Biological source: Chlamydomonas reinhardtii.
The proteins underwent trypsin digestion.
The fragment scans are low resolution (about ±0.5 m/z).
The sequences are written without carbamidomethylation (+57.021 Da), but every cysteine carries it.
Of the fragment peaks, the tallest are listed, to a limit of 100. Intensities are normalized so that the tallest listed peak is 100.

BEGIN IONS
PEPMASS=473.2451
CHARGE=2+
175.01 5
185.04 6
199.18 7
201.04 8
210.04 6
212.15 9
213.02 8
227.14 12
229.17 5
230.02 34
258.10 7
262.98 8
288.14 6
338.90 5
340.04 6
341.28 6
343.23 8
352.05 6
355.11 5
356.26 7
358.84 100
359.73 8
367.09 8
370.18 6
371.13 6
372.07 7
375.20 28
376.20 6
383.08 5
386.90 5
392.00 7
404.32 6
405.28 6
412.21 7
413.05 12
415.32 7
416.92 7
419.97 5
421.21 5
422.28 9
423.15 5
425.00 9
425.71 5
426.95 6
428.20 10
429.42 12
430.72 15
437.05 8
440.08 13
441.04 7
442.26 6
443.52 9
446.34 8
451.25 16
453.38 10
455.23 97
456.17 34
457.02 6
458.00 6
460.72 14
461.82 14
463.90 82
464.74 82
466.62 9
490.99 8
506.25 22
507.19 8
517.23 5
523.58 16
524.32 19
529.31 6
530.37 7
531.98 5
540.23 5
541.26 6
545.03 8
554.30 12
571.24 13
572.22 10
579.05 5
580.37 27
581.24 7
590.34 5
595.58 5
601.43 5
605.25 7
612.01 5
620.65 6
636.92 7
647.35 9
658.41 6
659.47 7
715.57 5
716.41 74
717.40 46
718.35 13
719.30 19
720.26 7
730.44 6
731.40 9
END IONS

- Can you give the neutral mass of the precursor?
  Evaluating 2 × (m/z − 1.00728) gives 944.476 Da.

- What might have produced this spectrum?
  DNPLMSIR [99%]

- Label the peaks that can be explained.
  y1	175.01
b2	230.02
y2	288.14
y6^2	358.84
y3	375.20
y3 13C	376.20
b4	440.08
p-H2O^2	463.90
y4	506.25
y4 13C	507.19
b5	571.24
y6	716.41

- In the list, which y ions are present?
  y1, y2, y3, y4 and y6.